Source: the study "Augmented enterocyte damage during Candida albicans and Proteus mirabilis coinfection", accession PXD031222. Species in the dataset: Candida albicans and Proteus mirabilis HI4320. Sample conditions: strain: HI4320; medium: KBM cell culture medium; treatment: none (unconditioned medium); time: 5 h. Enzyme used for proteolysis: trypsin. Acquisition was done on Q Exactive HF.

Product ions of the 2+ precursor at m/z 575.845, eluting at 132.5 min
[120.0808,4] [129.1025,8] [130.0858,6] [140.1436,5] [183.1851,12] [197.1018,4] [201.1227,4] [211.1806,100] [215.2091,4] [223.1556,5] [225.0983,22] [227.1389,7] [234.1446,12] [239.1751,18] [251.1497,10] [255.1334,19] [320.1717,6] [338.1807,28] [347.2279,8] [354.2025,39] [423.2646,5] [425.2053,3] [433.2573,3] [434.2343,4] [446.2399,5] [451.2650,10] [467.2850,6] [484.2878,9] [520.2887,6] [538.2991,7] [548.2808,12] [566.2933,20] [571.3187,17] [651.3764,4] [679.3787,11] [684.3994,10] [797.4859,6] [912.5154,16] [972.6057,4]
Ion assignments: {"211.1806": "a2", "354.2025": "b3", "338.1807": "int. ISH", "225.0983": "int. SH", "239.1751": "b2", "571.3187": "y5", "912.5154": "y8", "234.1446": "y2", "251.1497": "int. HI", "451.2650": "int. LISH", "684.3994": "y6", "484.2878": "y4", "347.2279": "y3", "129.1025": "y1-H2O", "467.2850": "b4", "797.4859": "y7", "320.1717": "int. ISH-H2O", "130.0858": "y1-NH3", "223.1556": "int. HI-CO", "201.1227": "int. IS", "197.1018": "int. SH-CO"}
Ranking:
  (+26)-VLDLISHISK [very likely, 85%]
Explained intensity: 72%
Backbone bonds with an ion: 7 of 9
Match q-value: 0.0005
Protein match: Glyceraldehyde-3-phosphate dehydrogenase (gapA, B4EXT7)
Species: Proteus mirabilis
Order taken from the database: V1-L2, S9-K10